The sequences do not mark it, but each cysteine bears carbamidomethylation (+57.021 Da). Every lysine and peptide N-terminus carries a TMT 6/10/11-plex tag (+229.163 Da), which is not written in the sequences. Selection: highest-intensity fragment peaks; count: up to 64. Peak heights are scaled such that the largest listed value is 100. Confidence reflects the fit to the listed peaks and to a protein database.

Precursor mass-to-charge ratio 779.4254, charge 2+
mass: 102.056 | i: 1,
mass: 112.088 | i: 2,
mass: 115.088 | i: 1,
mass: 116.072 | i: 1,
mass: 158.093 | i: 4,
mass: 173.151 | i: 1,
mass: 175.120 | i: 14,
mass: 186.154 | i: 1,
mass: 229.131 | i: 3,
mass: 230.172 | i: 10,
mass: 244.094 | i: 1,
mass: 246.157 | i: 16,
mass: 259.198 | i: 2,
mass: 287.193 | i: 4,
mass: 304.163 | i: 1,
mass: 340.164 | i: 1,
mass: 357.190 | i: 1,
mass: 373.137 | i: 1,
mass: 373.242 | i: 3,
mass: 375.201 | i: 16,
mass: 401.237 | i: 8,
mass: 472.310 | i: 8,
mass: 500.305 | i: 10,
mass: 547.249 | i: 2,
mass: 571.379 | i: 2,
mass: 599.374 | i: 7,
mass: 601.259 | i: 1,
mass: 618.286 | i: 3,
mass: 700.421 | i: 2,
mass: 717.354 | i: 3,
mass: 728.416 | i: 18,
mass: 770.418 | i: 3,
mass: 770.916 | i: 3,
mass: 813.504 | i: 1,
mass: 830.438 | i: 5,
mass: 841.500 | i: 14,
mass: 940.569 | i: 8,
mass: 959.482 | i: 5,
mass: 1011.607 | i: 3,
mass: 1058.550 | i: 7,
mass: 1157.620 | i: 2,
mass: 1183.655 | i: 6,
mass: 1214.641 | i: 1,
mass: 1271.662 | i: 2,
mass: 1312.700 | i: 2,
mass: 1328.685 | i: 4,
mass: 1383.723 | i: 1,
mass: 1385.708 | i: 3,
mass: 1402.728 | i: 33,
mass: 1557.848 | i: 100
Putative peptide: GNVVELVAGDEAR (prob. 0.99)
Formula: C63[13C]4H113N18[15N]O23
Theoretical neutral mass: 1556.8361 Da
Mass error: +0.1 ppm
Intensity explained: 86%
From protein: DUF5666 domain-containing protein (H16_A0496, Q0KEC5)
Protein positions: 61-73
Taxon: Cupriavidus necator
Measured neutral mass: 1556.836 Da
Order taken from the database: G9-D10
What each peak is: 175.120 is y1 | 246.157 is y2 | 375.201 is y3 | 547.249 is y5 | 618.286 is y6 | 717.354 is y7 | 830.438 is y8 | 959.482 is y9 | 1058.550 is y10 | 1157.620 is y11 | 1271.662 is y12 | 287.193 is b1 | 401.237 is b2 | 500.305 is b3 | 599.374 is b4 | 728.416 is b5 | 841.500 is b6 | 940.569 is b7 | 1011.607 is b8 | 1183.655 is b10 | 1312.700 is b11 | 158.093 is y1-NH3 | 229.131 is y2-NH3 | 357.190 is y3-H2O | 601.259 is y6-NH3 | 259.198 is a1 | 373.242 is a2 | 472.310 is a3 | 571.379 is a4 | 700.421 is a5 | 813.504 is a6 | 770.418 is prec-H2O^2+ | 770.916 is prec-NH3^2+ | 1557.848 is prec | 244.094 is int. AGD | 373.137 is int. AGDE | 102.056 is Imm-E | 112.088 is Imm-R-NH3 | 230.172 is intact tag

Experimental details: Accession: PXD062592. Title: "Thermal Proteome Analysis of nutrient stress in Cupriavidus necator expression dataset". Origin (species): Cupriavidus necator H16. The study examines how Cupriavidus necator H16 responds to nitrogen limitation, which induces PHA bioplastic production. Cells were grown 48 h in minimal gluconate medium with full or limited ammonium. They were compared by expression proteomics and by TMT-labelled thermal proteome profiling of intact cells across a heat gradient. Sample conditions: strain: H16; material: cells. The sample was digested using trypsin. The instrument in this experiment was Q Exactive. Where isotope peaks gave a fragment's charge, it was converted to its singly charged m/z.